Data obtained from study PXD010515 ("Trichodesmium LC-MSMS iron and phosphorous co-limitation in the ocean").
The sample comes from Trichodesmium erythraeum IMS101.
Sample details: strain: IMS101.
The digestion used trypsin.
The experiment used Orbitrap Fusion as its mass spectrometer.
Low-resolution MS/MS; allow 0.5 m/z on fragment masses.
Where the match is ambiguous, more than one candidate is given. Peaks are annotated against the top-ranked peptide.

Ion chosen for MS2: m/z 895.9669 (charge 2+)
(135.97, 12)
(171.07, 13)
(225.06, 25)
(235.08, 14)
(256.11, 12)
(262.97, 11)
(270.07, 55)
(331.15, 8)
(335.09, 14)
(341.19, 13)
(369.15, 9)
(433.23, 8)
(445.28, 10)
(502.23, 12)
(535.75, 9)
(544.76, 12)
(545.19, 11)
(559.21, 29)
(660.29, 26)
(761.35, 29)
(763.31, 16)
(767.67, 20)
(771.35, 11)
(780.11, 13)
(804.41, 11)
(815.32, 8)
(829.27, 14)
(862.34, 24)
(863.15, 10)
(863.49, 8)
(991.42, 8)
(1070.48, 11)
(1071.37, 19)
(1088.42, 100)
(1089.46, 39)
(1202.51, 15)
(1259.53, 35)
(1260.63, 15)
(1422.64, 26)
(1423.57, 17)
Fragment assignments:
  1088.42 y(11)
  270.07 b(3)
  1089.46 y(11) iso1
  1259.53 y(13)
  559.21 y(6)
  761.35 y(8)
  660.29 y(7)
  1422.64 y(14)
  862.34 y(9)
  1071.37 y(11)-NH3
  1423.57 y(14) iso1
  1202.51 y(12)
  1260.63 y(13) iso1
  341.19 a(4)
  171.07 b(2)
  502.23 y(5)
  544.76 y(11) 2+
  135.97 imm. Y
  1070.48 y(11)-H2O
  445.28 y(4)
  863.15 y(9) iso1
  369.15 b(4)
  535.75 y(11)-H2O 2+
  991.42 y(10)
  331.15 y(3)
Top candidate: IGVVYGNPETTTGGNALK
Probability correct: 0.99
Modified residues: none
Molecular formula: C78H127N21O27
Calculated monoisotopic mass: 1789.9210 Da
Explained intensity: 74%
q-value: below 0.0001
Protein: Protein RecA (recA, Q111E0)
Position in protein: 202-219
Measured neutral mass: 1789.919 Da